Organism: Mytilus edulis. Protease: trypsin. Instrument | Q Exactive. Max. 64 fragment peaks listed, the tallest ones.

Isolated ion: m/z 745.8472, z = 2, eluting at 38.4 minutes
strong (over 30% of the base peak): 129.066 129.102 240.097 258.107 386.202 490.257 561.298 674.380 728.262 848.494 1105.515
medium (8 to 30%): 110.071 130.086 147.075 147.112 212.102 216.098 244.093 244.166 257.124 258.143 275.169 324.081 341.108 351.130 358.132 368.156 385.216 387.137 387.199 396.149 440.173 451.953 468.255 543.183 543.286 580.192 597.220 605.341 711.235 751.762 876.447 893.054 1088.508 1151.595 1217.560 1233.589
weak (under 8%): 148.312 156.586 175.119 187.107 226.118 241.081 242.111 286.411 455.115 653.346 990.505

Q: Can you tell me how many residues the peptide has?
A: 13 amino acid residues.

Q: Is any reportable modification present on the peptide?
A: Nope.

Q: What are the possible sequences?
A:
* EQQDNMALASQQK (99%)

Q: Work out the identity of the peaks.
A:
147.112	y(1)
275.169	y(2)
490.257	y(4)
561.298	y(5)
674.380	y(6)
876.447	y(8)
990.505	y(9)
1105.515	y(10)
1233.589	y(11)
258.107	b(2)
129.102	y(1)-18
130.086	y(1)-17
258.143	y(2)-17
385.216	y(3)-18
386.202	y(3)-17
543.286	y(5)-18
1088.508	y(10)-17
240.097	b(2)-18
241.081	b(2)-17
368.156	b(3)-18
597.220	b(5)-18
728.262	b(6)-18
216.098	SQ internal
244.093	QD internal
257.124	QQ internal
358.132	QDN internal

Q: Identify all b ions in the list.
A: b2.

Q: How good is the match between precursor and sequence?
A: That is an error of -2.2 ppm, since the calculated m/z is 745.8488.